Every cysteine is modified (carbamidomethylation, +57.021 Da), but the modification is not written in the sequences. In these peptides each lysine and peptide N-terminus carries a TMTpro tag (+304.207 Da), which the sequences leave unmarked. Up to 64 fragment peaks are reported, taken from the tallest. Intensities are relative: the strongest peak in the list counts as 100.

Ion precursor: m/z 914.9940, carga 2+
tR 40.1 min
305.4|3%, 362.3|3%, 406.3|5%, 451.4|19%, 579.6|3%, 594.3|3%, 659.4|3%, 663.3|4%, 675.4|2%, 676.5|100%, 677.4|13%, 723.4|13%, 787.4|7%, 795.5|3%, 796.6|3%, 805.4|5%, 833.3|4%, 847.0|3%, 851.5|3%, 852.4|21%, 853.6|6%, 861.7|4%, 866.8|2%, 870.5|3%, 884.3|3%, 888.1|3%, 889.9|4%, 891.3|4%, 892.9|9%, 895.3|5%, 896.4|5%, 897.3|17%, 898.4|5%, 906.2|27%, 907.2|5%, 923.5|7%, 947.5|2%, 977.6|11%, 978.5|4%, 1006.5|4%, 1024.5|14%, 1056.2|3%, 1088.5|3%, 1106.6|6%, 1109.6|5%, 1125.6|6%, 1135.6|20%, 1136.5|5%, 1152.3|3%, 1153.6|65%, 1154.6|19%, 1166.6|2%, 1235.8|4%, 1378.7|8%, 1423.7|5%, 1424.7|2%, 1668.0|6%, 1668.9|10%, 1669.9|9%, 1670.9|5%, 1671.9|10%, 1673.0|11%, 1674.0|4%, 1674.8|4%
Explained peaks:
b1+: 406.3
y1+: 451.4
b3+: 594.3
y3-NH3+: 659.4
y3+: 676.5
y3+ isotope: 677.4
b4+: 723.4
y4-H2O+: 787.4
y4+: 805.4
b5+: 852.4
b5+ isotope: 853.6
parent-H2O++: 906.2
b6+: 923.5
y6+: 977.6
y6+ isotope: 978.5
b7-H2O+: 1006.5
b7+: 1024.5
y7+: 1106.6
a8+: 1125.6
b8-H2O+: 1135.6
b8-H2O+ isotope: 1136.5
b8+: 1153.6
b8+ isotope: 1154.6
y8+: 1235.8
b10+: 1378.7
y10+: 1423.7
y10+ isotope: 1424.7
Peptide candidates:
#1 TSTEEATEPQK (99%)
Modifications: only the fixed ones | Chemical formula: C65[13C]14H131N15[15N]4O29 | Error: +1.3 ppm | Cleavages seen: 8 of 10 | Observed mass: 1827.973 Da | Stretches of unproven order: S2-T3, P9-Q10

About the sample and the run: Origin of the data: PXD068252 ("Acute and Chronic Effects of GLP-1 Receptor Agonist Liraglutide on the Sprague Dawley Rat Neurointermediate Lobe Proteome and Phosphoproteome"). The sample comes from Rattus norvegicus. Sample conditions: material: neurointermediate lobe of pituitary; strain: Sprague Dawley; fraction: 10. The digest was prepared with trypsin. Spectra from Orbitrap Fusion Lumos, fragmentation method CID. The fragment scans are low resolution (about ±0.5 m/z).